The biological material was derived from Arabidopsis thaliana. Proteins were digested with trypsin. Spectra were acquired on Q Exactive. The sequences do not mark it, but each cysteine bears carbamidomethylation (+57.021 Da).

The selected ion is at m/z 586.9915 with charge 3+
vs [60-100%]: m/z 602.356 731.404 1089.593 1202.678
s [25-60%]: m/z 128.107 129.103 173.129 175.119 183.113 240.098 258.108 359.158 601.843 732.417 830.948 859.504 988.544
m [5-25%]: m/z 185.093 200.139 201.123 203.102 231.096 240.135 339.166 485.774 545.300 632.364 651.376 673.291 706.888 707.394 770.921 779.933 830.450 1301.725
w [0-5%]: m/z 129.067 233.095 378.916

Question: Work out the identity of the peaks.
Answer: y9 at 1089.593, y5 at 602.356, y6 at 731.404, y10 at 1202.678, y8 at 988.544, y7 at 859.504, a2 at 173.129, y1 at 175.119, y10 2+ at 601.843, internal EQ at 258.108, internal TEQ at 359.158, b2-H2O at 183.113, y14 2+ iso1 at 830.948, internal EQ-H2O at 240.098, y9 2+ at 545.300, internal TE at 231.096, b2 at 201.123, y3-NH3 2+ at 200.139, y13 2+ at 779.933, internal TE-CO at 203.102, y11 2+ at 651.376, y14 2+ at 830.450, y13-H2O 2+ at 770.921, y12-NH3 2+ at 706.888, y8-H2O 2+ at 485.774

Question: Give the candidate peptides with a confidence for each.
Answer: {"VTEQVLTEKEGELKR": 0.99}